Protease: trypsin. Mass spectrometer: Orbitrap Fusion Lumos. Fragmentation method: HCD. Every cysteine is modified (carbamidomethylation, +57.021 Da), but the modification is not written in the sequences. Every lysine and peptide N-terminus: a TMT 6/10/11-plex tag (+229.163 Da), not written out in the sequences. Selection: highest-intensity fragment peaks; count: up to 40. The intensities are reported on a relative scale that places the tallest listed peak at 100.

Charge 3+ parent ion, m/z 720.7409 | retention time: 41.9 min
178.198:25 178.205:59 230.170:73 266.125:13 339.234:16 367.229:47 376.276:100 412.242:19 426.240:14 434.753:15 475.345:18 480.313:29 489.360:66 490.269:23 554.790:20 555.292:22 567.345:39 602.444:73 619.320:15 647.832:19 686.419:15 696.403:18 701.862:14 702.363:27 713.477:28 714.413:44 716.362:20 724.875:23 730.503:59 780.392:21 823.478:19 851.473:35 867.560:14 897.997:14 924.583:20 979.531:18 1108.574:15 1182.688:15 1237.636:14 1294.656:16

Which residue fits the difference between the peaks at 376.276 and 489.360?
The spacing of 113.084 matches leucine or isoleucine (L/I), whose residue mass is 113.084.

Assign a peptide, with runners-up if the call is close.
HISFHQEQGHQLLK
Match confidence: secure

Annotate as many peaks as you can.
- 376.276: y1
- 602.444: y3
- 230.170: whole tag
- 489.360: y2
- 730.503: y4
- 367.229: b1
- 714.413: b4
- 567.345: b3
- 851.473: b5
- 480.313: b2
- 713.477: y4-NH3
- 490.269: b6^2+
- 555.292: b7^2+ iso1
- 924.583: y6
- 554.790: b7^2+
- 823.478: a5
- 696.403: b4-H2O
- 979.531: b6
- 339.234: a1
- 1108.574: b7
- 686.419: a4
- 426.240: b5^2+
- 867.560: y5
- 266.125: int. HQ